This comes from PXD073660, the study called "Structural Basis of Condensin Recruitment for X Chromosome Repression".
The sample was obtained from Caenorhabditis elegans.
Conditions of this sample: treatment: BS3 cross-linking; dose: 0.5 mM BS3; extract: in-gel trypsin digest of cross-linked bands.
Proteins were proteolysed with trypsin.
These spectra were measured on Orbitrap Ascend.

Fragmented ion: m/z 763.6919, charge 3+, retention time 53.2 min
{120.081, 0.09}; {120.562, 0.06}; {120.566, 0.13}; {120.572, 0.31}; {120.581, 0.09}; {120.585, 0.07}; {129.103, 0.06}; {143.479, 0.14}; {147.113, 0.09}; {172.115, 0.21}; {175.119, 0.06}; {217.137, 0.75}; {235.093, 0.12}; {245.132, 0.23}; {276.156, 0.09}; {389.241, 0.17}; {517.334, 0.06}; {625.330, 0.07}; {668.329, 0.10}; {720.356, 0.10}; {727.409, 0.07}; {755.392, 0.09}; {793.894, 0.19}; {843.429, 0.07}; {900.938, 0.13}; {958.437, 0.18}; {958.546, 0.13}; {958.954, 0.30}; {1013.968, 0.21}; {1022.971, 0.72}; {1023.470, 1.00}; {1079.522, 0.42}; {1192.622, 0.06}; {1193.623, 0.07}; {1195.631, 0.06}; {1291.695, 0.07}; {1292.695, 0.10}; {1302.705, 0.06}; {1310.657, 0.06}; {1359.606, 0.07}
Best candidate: MLEDDVFEDTANKIC[Trioxidation]KLEK
Certainty: 90%
Elemental formula: C96H157N23O37S2
Calculated monoisotopic mass: 2288.0552 Da
Share of listed intensity explained: 68%
Backbone bonds with an ion: 14 of 18
Organism: Caenorhabditis elegans
Observed mass: 2288.054 Da
Order not fixed by the main ion series: T10-I14
Annotated peaks: {"1023.470": "y17^2+ 13C", "217.137": "a2", "1022.971": "y17^2+", "1079.522": "y18^2+", "245.132": "b2", "1013.968": "y17-18^2+", "793.894": "y13^2+", "958.437": "y16^2+", "389.241": "y3", "900.938": "y15^2+", "668.329": "y5", "720.356": "y12^2+", "276.156": "y2", "147.113": "y1", "120.081": "imm. F", "843.429": "y14^2+", "517.334": "y4", "129.103": "y1-18", "1310.657": "y11", "1195.631": "y10"}